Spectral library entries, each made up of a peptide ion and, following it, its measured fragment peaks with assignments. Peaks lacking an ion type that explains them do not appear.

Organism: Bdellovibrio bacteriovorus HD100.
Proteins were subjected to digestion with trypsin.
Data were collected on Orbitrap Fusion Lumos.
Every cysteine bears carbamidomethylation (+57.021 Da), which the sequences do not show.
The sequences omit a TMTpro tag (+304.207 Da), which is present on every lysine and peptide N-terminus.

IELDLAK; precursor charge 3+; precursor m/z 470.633
201.123 6 internal-LD-CO
229.118 7 internal-LD
261.682 2 y2²⁺
305.214 7 whole tag
390.303 6 a1
418.298 27 b1
451.320 70 y1
519.345 4 a2
522.357 67 y2
547.340 57 b2
632.430 2 a3
635.441 7 y3
642.412 1 b3-H2O
660.424 13 b3
750.466 3 y4
757.437 2 b4-H2O
775.451 100 b4
860.540 1 a5
888.534 4 b5
ID confidence: 95%

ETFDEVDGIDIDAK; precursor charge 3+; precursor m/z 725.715
201.123 10 internal-EV-CO
229.118 8 internal-EV
245.076 12 internal-DE
272.123 4 internal-VDG
286.139 9 internal-DGI
305.213 7 whole tag
344.145 6 internal-DEV
401.165 12 internal-EVDG
434.257 17 b1
451.319 44 y1
522.356 53 y2
535.304 18 b2
619.372 4 y3-H2O
637.383 80 y3
654.378 4 a3
664.362 6 b3-H2O
682.372 32 b3
750.466 20 y4
797.398 54 b4
847.483 3 y5-H2O
865.493 39 y5
898.445 8 a5
908.434 3 b5-H2O
926.440 100 b5
997.516 4 a6
1025.509 24 b6
1140.535 19 b7
1197.556 45 b8
1425.667 8 b10
ID confidence: 99%

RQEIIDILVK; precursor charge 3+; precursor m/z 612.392
305.214 8 whole tag
359.711 17 b3²⁺
416.253 6 b4²⁺
451.319 38 y1
472.796 9 b5²⁺
530.309 100 b6²⁺
550.388 33 y2
586.851 24 b7²⁺
643.392 24 b8²⁺
663.472 12 y3
701.391 6 b3-NH3
776.555 11 y4
1059.609 28 b6
1172.690 10 b7
1257.787 7 a8
1285.781 10 b8
ID confidence: 99%

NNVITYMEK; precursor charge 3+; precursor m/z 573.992
136.075 10 imm Y
305.214 7 whole tag
419.259 6 b1
451.319 100 y1
533.299 40 b2
562.351 45 y2-H2O
580.361 22 y2
632.368 24 b3
711.403 10 y3
828.487 11 b5-H2O
ID confidence: 99%

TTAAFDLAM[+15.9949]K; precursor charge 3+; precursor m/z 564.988
120.081 35 imm F
305.214 15 whole tag
451.319 100 y1
534.356 33 y2-CH4SO
578.346 30 b3
598.354 16 y2
605.397 18 y3-CH4SO
649.379 61 b4
669.390 19 y3
911.478 47 b6
ID confidence: 99%